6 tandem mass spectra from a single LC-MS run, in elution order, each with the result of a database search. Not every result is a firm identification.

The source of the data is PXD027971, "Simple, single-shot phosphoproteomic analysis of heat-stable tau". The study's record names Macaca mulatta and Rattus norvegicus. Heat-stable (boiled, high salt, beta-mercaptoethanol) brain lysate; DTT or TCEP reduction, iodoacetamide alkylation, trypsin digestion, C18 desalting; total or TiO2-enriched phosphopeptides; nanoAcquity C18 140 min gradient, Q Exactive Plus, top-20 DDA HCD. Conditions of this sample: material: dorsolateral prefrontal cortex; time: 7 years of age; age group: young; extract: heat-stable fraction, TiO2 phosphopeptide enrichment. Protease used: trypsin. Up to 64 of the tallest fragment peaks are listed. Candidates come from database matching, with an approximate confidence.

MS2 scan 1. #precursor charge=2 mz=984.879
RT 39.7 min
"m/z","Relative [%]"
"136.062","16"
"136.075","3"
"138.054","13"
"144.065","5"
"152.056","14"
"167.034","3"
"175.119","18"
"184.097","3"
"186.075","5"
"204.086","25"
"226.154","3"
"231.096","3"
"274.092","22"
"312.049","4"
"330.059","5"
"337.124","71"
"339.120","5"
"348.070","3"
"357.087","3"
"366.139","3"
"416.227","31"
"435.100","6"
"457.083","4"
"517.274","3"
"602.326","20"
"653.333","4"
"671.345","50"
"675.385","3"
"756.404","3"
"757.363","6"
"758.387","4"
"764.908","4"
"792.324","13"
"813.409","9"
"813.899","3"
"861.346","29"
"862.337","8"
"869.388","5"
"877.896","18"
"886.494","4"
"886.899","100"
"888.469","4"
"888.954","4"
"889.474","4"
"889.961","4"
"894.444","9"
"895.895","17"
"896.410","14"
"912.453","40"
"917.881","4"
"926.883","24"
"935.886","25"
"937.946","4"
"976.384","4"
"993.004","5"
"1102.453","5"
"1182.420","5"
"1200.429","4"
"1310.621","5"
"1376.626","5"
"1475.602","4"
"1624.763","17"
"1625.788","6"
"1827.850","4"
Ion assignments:
ion	m/z
y1+ +R	175.119
y4+ +PGS	416.227
y5+ +T	517.274
y7+ +PG	671.345
y8+ +S	758.387
y10+ +PG	912.453
y7-H2O+	653.333
y10-H2O+	894.444
b8-H3PO4+	792.324
b12-H3PO4+	1200.429
parent-H3PO4++	935.886
Imm-Y	136.075
Proposed sequence: S[Phospho]GDRSGYSS[Phospho]PGSPGTPGSR
Certainty: 0.40
Close rivals: SGDRSGYS[Phospho]S[Phospho]PGSPGTPGSR (prob. 0.35); SGDRS[Phospho]GYSS[Phospho]PGSPGTPGSR (prob. 0.15)
Positional isomers that this scan does not fully resolve.

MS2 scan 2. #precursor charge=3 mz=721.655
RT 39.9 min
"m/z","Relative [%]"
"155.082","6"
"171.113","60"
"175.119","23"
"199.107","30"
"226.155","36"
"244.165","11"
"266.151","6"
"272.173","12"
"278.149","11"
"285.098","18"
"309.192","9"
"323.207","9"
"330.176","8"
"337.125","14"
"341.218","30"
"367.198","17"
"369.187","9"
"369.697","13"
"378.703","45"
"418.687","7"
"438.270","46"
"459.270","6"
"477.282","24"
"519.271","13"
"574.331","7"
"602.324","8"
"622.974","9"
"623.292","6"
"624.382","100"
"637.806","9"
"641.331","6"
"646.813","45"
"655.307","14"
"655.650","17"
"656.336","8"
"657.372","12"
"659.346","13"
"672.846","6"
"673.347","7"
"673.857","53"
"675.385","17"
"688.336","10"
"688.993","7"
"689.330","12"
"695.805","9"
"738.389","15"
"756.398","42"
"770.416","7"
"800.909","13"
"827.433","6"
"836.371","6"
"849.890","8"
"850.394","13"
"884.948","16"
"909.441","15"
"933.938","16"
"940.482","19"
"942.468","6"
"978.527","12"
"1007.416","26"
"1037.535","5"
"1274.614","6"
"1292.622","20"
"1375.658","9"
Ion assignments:
ion	m/z
y1+ +R	175.119
y6+	659.346
y6++	330.176
y7+ +P	756.398
y7++	378.703
y9+ +GE	942.468
y13++	695.805
b2+ +TP	199.107
b4+ +PA	367.198
y6-H2O+	641.331
y7-H2O+	738.389
y7-H2O++	369.697
y13-H3PO4+	1292.622
y13-H3PO4++	646.813
y16-H3PO4++	849.890
y18-H3PO4++	933.938
b3-H2O+	278.149
b6-H2O+	574.331
b7-H3PO4+	675.385
a2+	171.113
parent-H3PO4+++	688.993
int PPA	266.151
int PPK	323.207
parent-H3PO4+++ isotope	689.330
y16-H3PO4++ isotope	850.394
Proposed sequence: TPPAPKT[Phospho]PPSS[Phospho]GEPPKSGDR
Certainty: 0.50
Close rivals: TPPAPKT[Phospho]PPS[Phospho]SGEPPKSGDR (prob. 0.40)
Positional isomers that this scan does not fully resolve.

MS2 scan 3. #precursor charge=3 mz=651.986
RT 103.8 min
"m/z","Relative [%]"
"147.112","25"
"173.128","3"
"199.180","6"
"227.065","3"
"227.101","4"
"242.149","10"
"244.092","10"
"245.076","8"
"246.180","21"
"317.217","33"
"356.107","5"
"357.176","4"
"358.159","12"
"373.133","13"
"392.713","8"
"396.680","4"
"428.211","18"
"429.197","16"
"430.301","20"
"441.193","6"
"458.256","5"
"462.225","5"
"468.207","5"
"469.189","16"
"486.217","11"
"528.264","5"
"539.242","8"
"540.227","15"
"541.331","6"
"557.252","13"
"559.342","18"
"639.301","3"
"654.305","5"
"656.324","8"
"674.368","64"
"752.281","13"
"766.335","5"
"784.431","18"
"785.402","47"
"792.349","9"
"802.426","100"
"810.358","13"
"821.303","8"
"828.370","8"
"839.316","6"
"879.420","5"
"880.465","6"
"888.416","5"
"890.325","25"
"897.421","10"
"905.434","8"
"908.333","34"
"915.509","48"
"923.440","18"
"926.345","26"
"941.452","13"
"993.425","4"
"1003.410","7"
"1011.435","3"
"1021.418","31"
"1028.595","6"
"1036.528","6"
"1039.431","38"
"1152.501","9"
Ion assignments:
ion	m/z
y1+ +K	147.112
y2+ +V	246.180
y3+ +A	317.217
y4+ +I	430.301
y5+ +E	559.342
y6+ +D	674.368
y7+ +Q	802.426
y8+ +I	915.509
y8++	458.256
y9+ +L	1028.595
b6+	752.281
b7+ +S	839.316
b8+ +S	926.345
b9+ +L	1039.431
y5-H2O+	541.331
y7-NH3+	785.402
y7-H2O++	392.713
b4-H3PO4+	428.211
b6-H3PO4+	654.305
b7-H2O+	821.303
b8-H3PO4+	828.370
b8-H2O+	908.333
b9-H3PO4+	941.452
b9-H2O+	1021.418
b14-H2O++	810.358
a9+	1011.435
int DE-H2O	227.065
int PE	227.101
int IQ	242.149
int QD	244.092
int DE	245.076
int IQD	357.176
int DEI	358.159
int QDE	373.133
int DEIA	429.197
int IQDE	486.217
Proposed sequence: KETS[Phospho]PESSLIQDEIAVK
Certainty: 0.90
Close rivals: KET[Phospho]SPESSLIQDEIAVK (prob. 0.10)
Positional isomers that this scan does not fully resolve.
Calculated mass: 1952.9344 Da
Matched intensity: 75%
Order taken from the database: K1-E6

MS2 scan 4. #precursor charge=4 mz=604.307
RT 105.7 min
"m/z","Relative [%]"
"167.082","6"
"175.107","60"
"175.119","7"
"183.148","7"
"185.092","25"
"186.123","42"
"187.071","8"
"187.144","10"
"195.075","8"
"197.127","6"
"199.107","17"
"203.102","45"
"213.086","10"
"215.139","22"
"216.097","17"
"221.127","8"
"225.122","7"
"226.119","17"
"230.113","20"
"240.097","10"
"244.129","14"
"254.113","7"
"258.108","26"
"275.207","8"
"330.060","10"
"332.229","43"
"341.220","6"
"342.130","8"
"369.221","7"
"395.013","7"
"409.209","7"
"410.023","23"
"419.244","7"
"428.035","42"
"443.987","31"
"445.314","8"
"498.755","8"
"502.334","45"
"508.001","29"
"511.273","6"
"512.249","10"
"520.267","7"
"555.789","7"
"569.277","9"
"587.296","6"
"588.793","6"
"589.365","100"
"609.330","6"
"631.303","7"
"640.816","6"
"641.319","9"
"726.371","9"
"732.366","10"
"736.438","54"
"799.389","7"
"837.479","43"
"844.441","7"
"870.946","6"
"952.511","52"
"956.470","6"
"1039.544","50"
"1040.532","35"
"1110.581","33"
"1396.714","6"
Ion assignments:
ion	m/z
y2+ +KK	275.207
y3+ +G	332.229
y4+ +I	445.314
y5+ +G	502.334
y6+ +S	589.365
y6+++	197.127
y7+ +F	736.438
y8+ +T	837.479
y8++	419.244
y9+ +D	952.511
y10+ +S	1039.544
y10++	520.267
y11+ +A	1110.581
y11++	555.789
y14+ +ASQ	1396.714
y17++ +DKT	870.946
b2+ +TT	203.102
b11++	588.793
y10-H2O++	511.273
b2-H2O+	185.092
a2+	175.107
int GK	186.123
int TI-CO	187.144
int TI	215.139
int SQ	216.097
int TQ	230.113
int QE-H2O	240.097
int DK	244.129
int QE	258.108
Proposed sequence: TTQETIDKTASQASDTFSGIGKK
Certainty: 0.99
Close rivals: nothing close
Calculated mass: 2413.1973 Da
Matched intensity: 66%
Order taken from the database: Q3-I6, D7-T9, A10-S11

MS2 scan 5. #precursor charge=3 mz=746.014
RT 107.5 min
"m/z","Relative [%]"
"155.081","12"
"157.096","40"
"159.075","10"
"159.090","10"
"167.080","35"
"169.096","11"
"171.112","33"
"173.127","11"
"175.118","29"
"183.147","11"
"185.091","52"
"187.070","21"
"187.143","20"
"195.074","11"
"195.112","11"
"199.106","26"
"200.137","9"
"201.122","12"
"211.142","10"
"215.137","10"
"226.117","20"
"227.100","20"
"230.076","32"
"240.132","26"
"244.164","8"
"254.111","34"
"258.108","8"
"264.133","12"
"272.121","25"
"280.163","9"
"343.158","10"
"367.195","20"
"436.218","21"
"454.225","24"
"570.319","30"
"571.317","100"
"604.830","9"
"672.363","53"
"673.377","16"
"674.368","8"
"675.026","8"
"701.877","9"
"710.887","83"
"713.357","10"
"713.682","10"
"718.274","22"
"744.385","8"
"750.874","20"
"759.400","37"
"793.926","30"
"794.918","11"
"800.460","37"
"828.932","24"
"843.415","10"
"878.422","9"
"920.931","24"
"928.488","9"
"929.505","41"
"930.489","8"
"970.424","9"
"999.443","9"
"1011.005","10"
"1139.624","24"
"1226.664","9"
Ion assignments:
ion	m/z
y1+ +R	175.118
y5+	571.317
y6+ +T	672.363
y7+ +K	800.460
y8+ +E	929.505
y10+ +PI	1139.624
y10++	570.319
y11+ +S	1226.664
y13++ +PP	710.887
b2+ +SP	185.091
b3+ +S	272.121
y11-H2O++	604.830
y13-H2O++	701.877
y15-H3PO4++	793.926
b2-H2O+	167.080
b3-H2O+	254.111
b4-H2O+	367.195
b5-H3PO4+	454.225
b7-H3PO4+	718.274
a2+	157.096
parent-H3PO4+++	713.357
int GE-CO	159.075
int LG	171.112
int SL-CO	173.127
int PI-CO	183.147
int GE	187.070
int PP	195.112
int TP	199.106
int SL	201.122
int PI	211.142
Proposed sequence: SPSLS[Phospho]PS[Phospho]PPSPIEKTPLGER
Certainty: 0.45
Close rivals: SPSLS[Phospho]PS[Phospho]PPSPLEKTPLGER (prob. 0.45); SPSLS[Phospho]PSPPS[Phospho]PIEKTPLGER (prob. 0.05)

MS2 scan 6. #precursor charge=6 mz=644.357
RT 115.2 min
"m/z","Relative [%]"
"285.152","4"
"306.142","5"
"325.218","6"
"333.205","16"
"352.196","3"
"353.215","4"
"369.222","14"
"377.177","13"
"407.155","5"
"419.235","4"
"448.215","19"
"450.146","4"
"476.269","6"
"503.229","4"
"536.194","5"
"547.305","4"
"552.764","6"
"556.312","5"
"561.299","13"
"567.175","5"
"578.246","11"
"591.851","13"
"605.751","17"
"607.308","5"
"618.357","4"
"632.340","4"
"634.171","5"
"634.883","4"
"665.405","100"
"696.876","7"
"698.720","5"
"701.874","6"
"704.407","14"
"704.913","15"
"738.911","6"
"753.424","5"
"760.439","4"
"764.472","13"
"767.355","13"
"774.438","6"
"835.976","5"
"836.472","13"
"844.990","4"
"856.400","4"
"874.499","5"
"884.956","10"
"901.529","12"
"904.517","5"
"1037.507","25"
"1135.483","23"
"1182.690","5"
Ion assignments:
ion	m/z
y3+ +PPR	369.222
y6+ +PAK	665.405
y6++	333.205
y7+ +V	764.472
y8+ +H	901.529
y11+ +PAL	1182.690
y11++	591.851
y14++ +PGA	704.407
y17++ +PPS[Phospho]	884.956
b9+	874.499
y3-NH3+	352.196
y15-H3PO4++	738.911
y17-H3PO4++	835.976
b3-NH3+	306.142
b4-NH3+	377.177
b5-NH3+	448.215
b6-NH3+	561.299
b7-NH3+	632.340
b8-NH3+	760.439
b12-H2O++	556.312
b15-H2O++	696.876
b16-H2O++	753.424
int PVK	325.218
int PAAL	353.215
int PALH	419.235
y14++ isotope	704.913
Proposed sequence: QPPAALAKPPGTPPSLGTSPVKPPS[Phospho]PGAPALHVPAKPPR
Certainty: 0.55
Close rivals: QPPAALAKPPGT[Phospho]PPSLGTSPVKPPSPGAPALHVPAKPPR (prob. 0.05)
Positional isomers that this scan does not fully resolve.